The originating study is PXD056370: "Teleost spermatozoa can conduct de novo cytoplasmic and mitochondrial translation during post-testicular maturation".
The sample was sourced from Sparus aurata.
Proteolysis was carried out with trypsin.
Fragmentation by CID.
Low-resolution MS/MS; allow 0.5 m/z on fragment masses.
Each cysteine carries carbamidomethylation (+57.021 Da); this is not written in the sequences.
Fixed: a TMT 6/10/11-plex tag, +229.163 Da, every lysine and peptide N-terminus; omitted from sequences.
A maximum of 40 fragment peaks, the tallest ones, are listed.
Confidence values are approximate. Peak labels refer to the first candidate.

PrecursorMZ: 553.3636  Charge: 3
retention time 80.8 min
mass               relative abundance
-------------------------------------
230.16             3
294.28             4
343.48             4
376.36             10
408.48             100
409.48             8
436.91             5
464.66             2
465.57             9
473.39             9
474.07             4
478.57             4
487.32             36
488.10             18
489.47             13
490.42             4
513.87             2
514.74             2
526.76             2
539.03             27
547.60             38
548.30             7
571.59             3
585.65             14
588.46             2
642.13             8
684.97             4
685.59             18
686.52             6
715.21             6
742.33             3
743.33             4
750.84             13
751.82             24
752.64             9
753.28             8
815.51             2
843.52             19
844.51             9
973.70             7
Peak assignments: 376.36: y1, 489.47: y2, 588.46: y3, 685.59: y4, 343.48: y4²⁺, 843.52: y6, 294.28: b1²⁺, 815.51: b3, 408.48: b3²⁺, 436.91: b4²⁺, 973.70: b5, 487.32: b5²⁺, 585.65: b7²⁺, 642.13: b8²⁺, 478.57: b5-H2O²⁺, 547.60: p-H2O³⁺, 490.42: y2 M+1, 686.52: y4 M+1, 844.51: y6 M+1
Match: KLDGTPVIK (confident, 99%)
Calculated monoisotopic mass: 1657.0747 Da | Precursor error: -3.4 ppm | Share of listed intensity explained: 64% | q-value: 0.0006 | Source protein: Dynein axonemal light chain 1 (DNAL1, A0A671VV80) | Residues: 264-272 | Protein's organism: Sparus aurata | Order taken from the database: L2-D3